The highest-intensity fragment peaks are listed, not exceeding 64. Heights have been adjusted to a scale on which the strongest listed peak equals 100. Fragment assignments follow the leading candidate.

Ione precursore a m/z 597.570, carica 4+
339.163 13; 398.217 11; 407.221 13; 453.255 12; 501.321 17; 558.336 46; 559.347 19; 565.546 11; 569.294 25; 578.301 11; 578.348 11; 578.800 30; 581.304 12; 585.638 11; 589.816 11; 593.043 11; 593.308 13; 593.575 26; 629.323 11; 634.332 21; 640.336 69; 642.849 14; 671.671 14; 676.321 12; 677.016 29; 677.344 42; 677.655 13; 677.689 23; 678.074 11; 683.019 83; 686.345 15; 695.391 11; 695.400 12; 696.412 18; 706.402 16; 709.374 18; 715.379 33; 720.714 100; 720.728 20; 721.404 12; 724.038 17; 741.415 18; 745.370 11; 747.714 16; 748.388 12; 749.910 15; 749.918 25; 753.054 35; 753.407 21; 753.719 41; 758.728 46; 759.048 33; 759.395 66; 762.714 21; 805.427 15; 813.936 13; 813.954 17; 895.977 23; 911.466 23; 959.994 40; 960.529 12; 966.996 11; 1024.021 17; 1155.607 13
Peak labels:
y4 501.321
y5 558.336
y10-18^2 569.294
y10^2 578.301
b5-17 581.304
precursor-17^4 593.308
y16^3 640.336
y17^3 683.019
y6 695.391
y12^2 706.402
y18^3 720.714
y13^2 749.910
y19^3 758.728
y14-17^2 805.427
y14^2 813.936
y8 911.466
y16^2 959.994
y17^2 1024.021
y10 1155.607
Rank 1: LNLQEYQSKKLMSEHGVRVQ [very high]
Elemental formula: C103H171N31O32S | Monoisotopic mass: 2386.2427 Da | Matched intensity: 40% | Protein: Succinate--CoA ligase [GDP-forming] subunit beta, mitochondrial (Suclg2, Q9Z2I8) | Location: 39-58 | Taxon: Mus musculus | Precursor neutral mass: 2386.251 Da

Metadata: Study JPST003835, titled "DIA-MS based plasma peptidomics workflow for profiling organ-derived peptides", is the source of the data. The sample was prepared from Mus musculus. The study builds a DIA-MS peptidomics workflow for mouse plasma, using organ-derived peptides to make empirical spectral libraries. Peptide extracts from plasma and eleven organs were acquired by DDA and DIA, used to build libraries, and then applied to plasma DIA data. Recorded for this sample: material: liver; extract: endogenous peptide extract. The peptides under study were measured in the absence of a protease digestion step. The measurements were made on timsTOF HT.